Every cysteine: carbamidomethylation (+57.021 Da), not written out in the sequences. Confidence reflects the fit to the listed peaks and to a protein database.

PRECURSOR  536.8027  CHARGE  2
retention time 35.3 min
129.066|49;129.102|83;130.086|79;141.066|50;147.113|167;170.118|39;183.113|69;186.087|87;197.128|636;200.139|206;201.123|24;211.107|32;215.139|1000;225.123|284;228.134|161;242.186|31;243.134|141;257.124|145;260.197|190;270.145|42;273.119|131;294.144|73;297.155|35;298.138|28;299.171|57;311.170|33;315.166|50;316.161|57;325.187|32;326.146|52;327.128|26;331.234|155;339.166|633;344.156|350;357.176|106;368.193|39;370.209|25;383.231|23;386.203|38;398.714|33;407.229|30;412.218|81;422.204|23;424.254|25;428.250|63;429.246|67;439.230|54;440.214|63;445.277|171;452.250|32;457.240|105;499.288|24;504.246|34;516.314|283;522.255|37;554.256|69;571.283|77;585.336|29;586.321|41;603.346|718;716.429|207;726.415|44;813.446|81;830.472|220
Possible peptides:
1. ELNLSANALK (99%)
Elemental formula: C46H81N13O16; Monoisotopic mass: 1071.5924 Da; Backbone bonds with an ion: 8 of 9; Neutral mass: 1071.591 Da; Order not shown by the fragments: E1-L2
Annotated peaks:
129.102 → y1-18
130.086 → y1-17
147.113 → y1
183.113 → int(LS-18)
186.087 → int(AN)
200.139 → int(LN-28)
201.123 → int(LS)
215.139 → a2
225.123 → b2-18
228.134 → int(LN)
242.186 → y2-18
243.134 → b2
257.124 → int(ANA)
260.197 → y2
273.119 → int(SAN)
297.155 → int(NLS-18)
299.171 → int(NAL)
315.166 → int(NLS)
331.234 → y3
339.166 → b3-18
344.156 → int(SANA)
357.176 → b3
370.209 → int(ANAL)
386.203 → int(NLSA)
407.229 → y8-17(2+)
428.250 → y4-17
445.277 → y4
452.250 → b4-18
499.288 → y5-17
516.314 → y5
585.336 → y6-18
586.321 → y6-17
603.346 → y6
716.429 → y7
813.446 → y8-17
830.472 → y8

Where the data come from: Conditions of this sample: run type: standard. The peptide ions were fragmented by HCD. Origin: chemical peptide synthesis.